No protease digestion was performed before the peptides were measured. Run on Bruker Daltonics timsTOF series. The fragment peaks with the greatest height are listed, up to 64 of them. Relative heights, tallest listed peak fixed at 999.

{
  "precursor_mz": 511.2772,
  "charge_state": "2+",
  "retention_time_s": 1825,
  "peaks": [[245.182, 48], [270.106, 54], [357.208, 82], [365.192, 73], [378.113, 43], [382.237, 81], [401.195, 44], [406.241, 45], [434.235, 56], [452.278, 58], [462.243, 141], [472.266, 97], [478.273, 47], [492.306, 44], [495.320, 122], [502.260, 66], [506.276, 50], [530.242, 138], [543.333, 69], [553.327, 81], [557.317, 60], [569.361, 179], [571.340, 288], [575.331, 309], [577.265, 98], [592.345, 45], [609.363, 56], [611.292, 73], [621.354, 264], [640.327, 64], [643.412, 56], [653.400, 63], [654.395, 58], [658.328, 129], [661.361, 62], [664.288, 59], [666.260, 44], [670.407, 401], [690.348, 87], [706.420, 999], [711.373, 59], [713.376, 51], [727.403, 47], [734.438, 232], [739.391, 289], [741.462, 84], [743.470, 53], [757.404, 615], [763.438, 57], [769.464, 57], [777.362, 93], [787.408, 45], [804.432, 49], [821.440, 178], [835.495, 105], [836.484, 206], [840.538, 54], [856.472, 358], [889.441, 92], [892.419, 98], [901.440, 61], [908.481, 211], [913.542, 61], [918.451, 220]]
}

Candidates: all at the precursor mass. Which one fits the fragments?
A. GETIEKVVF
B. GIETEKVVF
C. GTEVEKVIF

Answer: A

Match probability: 99%
Peak identities:
- b3-H2O, 270.106
- EKV internal, 357.208
- b4, 401.195
- TIEK internal, 472.266
- y4, 492.306
- b5, 530.242
- y5, 621.354
- b6-H2O, 640.327
- b6, 658.328
- y6, 734.438
- b7-H2O, 739.391
- b7, 757.404
- y7, 835.495
- b8, 856.472